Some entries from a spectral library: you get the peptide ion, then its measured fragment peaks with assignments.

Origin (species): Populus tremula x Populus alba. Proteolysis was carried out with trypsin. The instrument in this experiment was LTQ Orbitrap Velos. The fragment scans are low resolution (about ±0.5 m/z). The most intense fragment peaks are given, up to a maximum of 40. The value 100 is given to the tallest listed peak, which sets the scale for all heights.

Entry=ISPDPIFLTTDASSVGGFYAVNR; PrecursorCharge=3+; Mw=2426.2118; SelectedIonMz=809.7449
|Peak|Product m/z|RelativeIntensity|label|
|---:|---:|---:|---:|
|1|388.26|11|y3|
|2|459.30|25|y4|
|3|606.66|10||
|4|622.39|32|y5|
|5|623.47|35|b6|
|6|624.42|13|b6 M+1|
|7|659.43|10||
|8|683.51|11||
|9|685.03|10||
|10|700.28|13||
|11|705.59|14||
|12|737.97|23||
|13|764.25|50|b15-H2O^2+ or y15-H2O^2+|
|14|770.53|28|b7|
|15|771.58|16|b7 M+1|
|16|772.80|20|y15^2+ or b15^2+|
|17|774.05|40||
|18|791.39|40||
|19|792.47|68|b16-H2O^2+|
|20|826.55|33|y7|
|21|827.58|14|y7 M+1|
|22|883.53|100|y8|
|23|884.55|47|y8 M+1|
|24|885.69|22||
|25|895.41|10||
|26|903.77|24|b18^2+|
|27|962.59|12||
|28|970.69|11||
|29|984.91|19||
|30|985.65|11||
|31|993.65|10||
|32|1008.28|18|y19^2+|
|33|1036.60|10||
|34|1069.70|11|y10|
|35|1070.90|15||
|36|1086.56|13||
|37|1106.71|10||
|38|1114.38|24|y21^2+|
|39|1427.74|12||
|40|1428.85|12||
Assignment confidence: near certain

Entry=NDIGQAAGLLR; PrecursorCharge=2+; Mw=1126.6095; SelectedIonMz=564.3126
|Peak|Product m/z|RelativeIntensity|label|
|---:|---:|---:|---:|
|1|230.04|14|b2|
|2|288.18|15|y2|
|3|325.18|4|b3-H2O|
|4|326.17|5|b3-NH3|
|5|343.12|50|b3|
|6|344.21|6||
|7|400.29|5|b4|
|8|401.24|5||
|9|408.94|6||
|10|450.06|9|y9^2+|
|11|458.26|35|y4|
|12|459.34|5|y4 M+1|
|13|476.09|7||
|14|510.07|12||
|15|528.39|13|b5|
|16|529.41|32|y5|
|17|542.21|11||
|18|545.61|17||
|19|546.61|22||
|20|554.55|17||
|21|555.50|29|precursor-H2O^2+|
|22|599.35|14|b6|
|23|600.40|31|y6|
|24|601.47|8|y6 M+1|
|25|618.34|5||
|26|653.41|10|b7-NH3|
|27|654.36|5|b7-NH3 M+1|
|28|670.40|12|b7|
|29|671.42|5|b7 M+1|
|30|689.41|7||
|31|728.49|14|y7|
|32|729.56|5|y7 M+1|
|33|785.48|100|y8|
|34|786.52|37|y8 M+1|
|35|787.40|4||
|36|823.56|4|b9-NH3|
|37|840.58|9|b9|
|38|898.58|22|y9|
|39|899.64|10|y9 M+1|
|40|953.63|5|b10|
Assignment confidence: near certain